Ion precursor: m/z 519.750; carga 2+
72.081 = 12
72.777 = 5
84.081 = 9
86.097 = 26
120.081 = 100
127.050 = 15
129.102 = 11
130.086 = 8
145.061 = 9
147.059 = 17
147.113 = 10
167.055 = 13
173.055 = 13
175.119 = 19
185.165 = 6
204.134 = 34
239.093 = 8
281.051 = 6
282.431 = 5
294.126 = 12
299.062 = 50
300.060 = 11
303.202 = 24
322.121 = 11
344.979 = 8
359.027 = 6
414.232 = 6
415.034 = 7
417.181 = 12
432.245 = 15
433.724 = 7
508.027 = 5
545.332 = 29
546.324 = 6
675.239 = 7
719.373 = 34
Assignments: 120.08 immonium F; 719.37 y6; 204.13 y2; 545.33 y5; 86.10 immonium L/I; 303.20 y3; 432.25 y4; 173.06 b2; 417.18 internal C(pam)IE; 72.08 immonium V; 294.13 internal FC(pam)-CO; 129.10 y1-H2O; 322.12 internal FC(pam); 147.11 y1; 84.08 immonium K-NH3; 145.06 a2; 130.09 y1-NH3; 433.72 y7^2; 414.23 y4-H2O
Shortlist: {"GDFC(pam)IEVGK": "99%"}
Backbone bonds with an ion: 7 of 8 | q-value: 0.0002 | Protein's organism: Bos taurus | Measured neutral mass: 1037.485 Da | Order taken from the database: G1-D2

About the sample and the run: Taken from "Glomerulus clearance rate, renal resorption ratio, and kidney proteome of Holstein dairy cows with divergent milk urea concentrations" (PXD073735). Source species: Bos taurus. Experimental condition: strain: German Holstein; material: kidney cortex and medulla; medium: total mixed ration, 15% crude protein. The sample was digested using trypsin. MS used: Q Exactive HF.